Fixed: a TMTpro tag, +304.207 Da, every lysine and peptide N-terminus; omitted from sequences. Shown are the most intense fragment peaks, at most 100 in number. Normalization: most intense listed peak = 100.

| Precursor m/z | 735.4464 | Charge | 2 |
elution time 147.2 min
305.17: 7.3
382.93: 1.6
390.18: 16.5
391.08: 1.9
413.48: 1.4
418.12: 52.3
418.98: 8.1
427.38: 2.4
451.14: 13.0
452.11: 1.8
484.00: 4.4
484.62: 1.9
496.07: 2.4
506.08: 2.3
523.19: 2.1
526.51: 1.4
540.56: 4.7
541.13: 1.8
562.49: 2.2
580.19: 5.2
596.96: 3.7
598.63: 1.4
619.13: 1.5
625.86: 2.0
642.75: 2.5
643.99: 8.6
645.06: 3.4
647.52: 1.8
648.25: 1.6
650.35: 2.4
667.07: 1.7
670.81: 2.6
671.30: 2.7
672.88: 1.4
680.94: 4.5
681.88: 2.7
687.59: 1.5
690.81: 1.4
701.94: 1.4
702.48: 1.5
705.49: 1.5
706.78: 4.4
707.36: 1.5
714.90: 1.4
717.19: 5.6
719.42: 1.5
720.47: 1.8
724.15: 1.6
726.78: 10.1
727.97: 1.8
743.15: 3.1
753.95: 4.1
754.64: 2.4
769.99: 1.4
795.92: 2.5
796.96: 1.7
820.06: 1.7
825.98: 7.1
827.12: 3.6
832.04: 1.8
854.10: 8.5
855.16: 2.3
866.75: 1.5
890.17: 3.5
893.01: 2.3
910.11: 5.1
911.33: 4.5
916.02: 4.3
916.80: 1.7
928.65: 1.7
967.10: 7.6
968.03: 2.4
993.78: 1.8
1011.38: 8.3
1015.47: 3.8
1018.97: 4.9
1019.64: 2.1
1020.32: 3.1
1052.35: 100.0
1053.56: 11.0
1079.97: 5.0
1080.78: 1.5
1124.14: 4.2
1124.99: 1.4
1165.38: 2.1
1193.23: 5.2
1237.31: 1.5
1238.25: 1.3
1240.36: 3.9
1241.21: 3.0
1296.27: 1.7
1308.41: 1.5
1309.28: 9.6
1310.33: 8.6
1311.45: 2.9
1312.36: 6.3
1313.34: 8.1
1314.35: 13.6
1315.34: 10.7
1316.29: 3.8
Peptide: LPEVFEK (confidence 75%)
Neutral mass: 1468.878 Da
Assignments: 390.18 a1, 418.12 b1, 418.98 b1 isotope, 451.14 y1, 452.11 y1 isotope, 580.19 y2, 1052.35 y6

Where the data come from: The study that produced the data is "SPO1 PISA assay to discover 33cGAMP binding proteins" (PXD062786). In terms of species, the sample is from Bacillus phage SPO1. Sample details: material: phage-infected cell lysate; extract: soluble protein after heat treatment (PISA); multiplexed conditions: buffer control, 3′3′-cGAMP 200 µM, 3′3′-cGG 200 µM; heat gradient 48–58 °C. The protease here was trypsin. Acquisition details: instrument Orbitrap Eclipse, fragmentation CID. Fragments were measured at unit resolution, so match them within 0.5 m/z.